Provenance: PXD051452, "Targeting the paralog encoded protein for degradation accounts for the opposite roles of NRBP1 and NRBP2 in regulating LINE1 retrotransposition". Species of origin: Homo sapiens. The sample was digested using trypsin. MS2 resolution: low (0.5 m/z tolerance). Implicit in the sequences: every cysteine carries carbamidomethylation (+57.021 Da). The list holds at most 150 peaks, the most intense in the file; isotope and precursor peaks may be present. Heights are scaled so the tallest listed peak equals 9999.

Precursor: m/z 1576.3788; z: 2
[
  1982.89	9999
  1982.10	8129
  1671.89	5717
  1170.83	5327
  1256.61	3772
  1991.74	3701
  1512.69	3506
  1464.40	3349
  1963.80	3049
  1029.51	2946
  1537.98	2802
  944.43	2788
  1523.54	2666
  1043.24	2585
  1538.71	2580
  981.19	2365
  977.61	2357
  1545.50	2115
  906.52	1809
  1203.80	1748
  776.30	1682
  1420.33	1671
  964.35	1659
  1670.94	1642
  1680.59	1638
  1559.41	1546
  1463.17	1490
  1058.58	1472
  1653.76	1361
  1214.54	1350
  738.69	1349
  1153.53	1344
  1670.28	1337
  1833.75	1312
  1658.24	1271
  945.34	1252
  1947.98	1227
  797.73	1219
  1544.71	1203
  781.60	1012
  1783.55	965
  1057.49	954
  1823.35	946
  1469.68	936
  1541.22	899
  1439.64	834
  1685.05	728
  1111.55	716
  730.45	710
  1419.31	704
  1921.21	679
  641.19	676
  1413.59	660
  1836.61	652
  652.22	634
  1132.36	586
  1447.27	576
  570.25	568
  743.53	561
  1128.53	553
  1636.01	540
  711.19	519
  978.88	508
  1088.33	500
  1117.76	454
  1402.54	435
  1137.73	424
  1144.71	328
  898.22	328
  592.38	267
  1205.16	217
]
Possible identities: not identified
Neutral mass: 3150.743 Da